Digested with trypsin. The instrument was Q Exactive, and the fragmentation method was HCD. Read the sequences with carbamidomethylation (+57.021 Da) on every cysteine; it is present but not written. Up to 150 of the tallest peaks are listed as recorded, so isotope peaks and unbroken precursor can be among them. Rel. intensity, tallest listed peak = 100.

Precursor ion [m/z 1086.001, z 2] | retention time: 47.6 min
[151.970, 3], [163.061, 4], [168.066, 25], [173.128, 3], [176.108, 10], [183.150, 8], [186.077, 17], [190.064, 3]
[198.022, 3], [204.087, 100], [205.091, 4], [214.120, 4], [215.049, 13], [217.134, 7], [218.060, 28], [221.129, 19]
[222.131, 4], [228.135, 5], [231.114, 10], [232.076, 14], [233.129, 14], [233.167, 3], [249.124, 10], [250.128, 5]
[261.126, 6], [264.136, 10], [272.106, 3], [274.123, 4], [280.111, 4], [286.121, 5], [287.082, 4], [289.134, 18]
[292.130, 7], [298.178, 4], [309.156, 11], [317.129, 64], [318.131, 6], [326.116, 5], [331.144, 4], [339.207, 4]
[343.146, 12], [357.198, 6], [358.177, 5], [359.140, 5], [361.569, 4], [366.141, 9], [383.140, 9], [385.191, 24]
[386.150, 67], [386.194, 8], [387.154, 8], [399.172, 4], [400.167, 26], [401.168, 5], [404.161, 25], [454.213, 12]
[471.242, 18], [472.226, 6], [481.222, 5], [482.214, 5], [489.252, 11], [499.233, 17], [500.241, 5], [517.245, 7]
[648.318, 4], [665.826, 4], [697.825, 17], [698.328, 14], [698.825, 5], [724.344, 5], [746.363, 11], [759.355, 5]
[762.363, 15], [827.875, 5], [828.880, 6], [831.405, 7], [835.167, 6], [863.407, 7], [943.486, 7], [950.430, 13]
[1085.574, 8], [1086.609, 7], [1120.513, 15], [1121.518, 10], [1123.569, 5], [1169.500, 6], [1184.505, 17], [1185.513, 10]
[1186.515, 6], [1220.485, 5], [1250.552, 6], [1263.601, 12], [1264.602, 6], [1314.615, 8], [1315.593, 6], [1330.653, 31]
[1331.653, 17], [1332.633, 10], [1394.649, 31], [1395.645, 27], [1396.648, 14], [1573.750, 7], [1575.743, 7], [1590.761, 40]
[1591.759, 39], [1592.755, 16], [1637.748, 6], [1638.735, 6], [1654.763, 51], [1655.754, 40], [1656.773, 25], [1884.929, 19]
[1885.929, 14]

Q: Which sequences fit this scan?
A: CGVSIPYPISM(ox)STNCNNIK, 0.99

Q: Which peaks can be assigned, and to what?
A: 190.064 -> a2; 218.060 -> b2; 289.134 -> a3; 298.178 -> SIP internal; 317.129 -> b3; 318.131 -> b3 13C; 358.177 -> PYP internal; 386.150 -> b4-H2O; 387.154 -> b4-H2O 13C; 404.161 -> b4; 489.252 -> a5; 499.233 -> b5-H2O; 500.241 -> b5-H2O 13C; 517.245 -> b5; 648.318 -> y5; 665.826 -> y12-CH4SO²⁺; 697.825 -> y12²⁺; 698.328 -> y12²⁺ 13C; 698.825 -> y12²⁺ 13C2; 759.355 -> b7-H2O; 762.363 -> y6; 863.407 -> y7; 1120.513 -> y10-CH4SO; 1121.518 -> y10-CH4SO 13C; 1184.505 -> y10; 1185.513 -> y10 13C; 1186.515 -> y10 13C2; 1330.653 -> y12-CH4SO; 1331.653 -> y12-CH4SO 13C; 1394.649 -> y12; 1395.645 -> y12 13C; 1396.648 -> y12 13C2; 1590.761 -> y14-CH4SO; 1591.759 -> y14-CH4SO 13C; 1592.755 -> y14-CH4SO 13C2; 1637.748 -> y14-NH3; 1654.763 -> y14; 1655.754 -> y14 13C

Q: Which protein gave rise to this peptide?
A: Non-specific lipid-transfer protein 3 (LTP3, Q9LLR7, Arabidopsis thaliana), residues 97 to 115.